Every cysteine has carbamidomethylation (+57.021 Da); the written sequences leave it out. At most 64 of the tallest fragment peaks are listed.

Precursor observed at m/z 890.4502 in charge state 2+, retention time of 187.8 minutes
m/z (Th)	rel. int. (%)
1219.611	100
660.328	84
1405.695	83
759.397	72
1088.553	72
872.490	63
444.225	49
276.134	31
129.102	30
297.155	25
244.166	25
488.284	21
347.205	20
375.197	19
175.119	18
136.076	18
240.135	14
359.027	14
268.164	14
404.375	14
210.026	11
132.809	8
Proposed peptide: AGFVSVMSELVGDIAER
Chance of being right: 99%
Also possible: none close
PTMs: none; Elemental formula: C77H126N20O26S; Precursor mass error: -0.8 ppm; Share of listed intensity explained: 78%; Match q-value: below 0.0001; From protein: Conserved oligomeric Golgi complex subunit 3 (cogc-3, Q6AW08); Location: 438-454; Taxon: Caenorhabditis elegans; Order not fixed by the main ion series: A1-F3, S5-V6, S8-E9, G12-D13, A15-E16
Labelled peaks: 175.119 is y1, 488.284 is y4, 660.328 is y6, 759.397 is y7, 872.490 is y8, 1088.553 is y10, 1219.611 is y11, 276.134 is b3, 375.197 is b4, 1405.695 is b14, 444.225 is b5-H2O, 347.205 is a4

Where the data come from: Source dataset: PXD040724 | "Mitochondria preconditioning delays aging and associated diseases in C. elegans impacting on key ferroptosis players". The origin of the sample is Caenorhabditis elegans. Conditions of this sample: material: whole worms; extract: tryptic digest of worm lysate. Protein cleavage by trypsin. The data come from Q Exactive.